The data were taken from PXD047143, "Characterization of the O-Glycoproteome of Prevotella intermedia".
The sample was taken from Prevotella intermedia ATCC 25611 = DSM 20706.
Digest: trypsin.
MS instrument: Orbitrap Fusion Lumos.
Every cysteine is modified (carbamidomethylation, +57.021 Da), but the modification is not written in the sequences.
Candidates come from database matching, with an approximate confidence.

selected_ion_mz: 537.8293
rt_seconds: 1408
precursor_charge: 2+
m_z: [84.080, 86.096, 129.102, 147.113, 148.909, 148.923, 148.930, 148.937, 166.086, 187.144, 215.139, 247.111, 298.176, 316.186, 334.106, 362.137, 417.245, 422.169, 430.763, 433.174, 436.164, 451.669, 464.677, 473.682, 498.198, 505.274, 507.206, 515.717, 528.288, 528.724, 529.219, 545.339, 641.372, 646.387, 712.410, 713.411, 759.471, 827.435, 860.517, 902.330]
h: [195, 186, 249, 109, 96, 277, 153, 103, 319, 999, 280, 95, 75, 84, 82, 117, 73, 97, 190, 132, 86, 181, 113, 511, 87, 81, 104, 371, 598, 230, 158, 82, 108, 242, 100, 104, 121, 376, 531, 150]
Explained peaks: 147.113: y1 | 417.245: y4 | 545.339: y5 | 646.387: y6 | 759.471: y7 | 860.517: y8 | 430.763: y8²⁺ | 215.139: b2 | 316.186: b3 | 129.102: y1-H2O | 298.176: b3-H2O | 187.144: a2 | 84.080: immonium K-NH3 | 86.096: immonium L/I
Peptide call: TITITKVNGK (0.99)
PTMs: none; Error: -0.4 ppm; Share of listed intensity explained: 41%; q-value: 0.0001; Precursor neutral mass: 1073.644 Da; Stretches of unproven order: T1-I2, V7-G9
Probably co-isolated: VM[Oxidation]DAIPQQR, charge 2, m/z 537.27; its peaks: 247.111: b2 | 362.137: b3 | 433.174: b4 | 528.288: y4 | 641.372: y5 | 712.410: y6 | 827.435: y7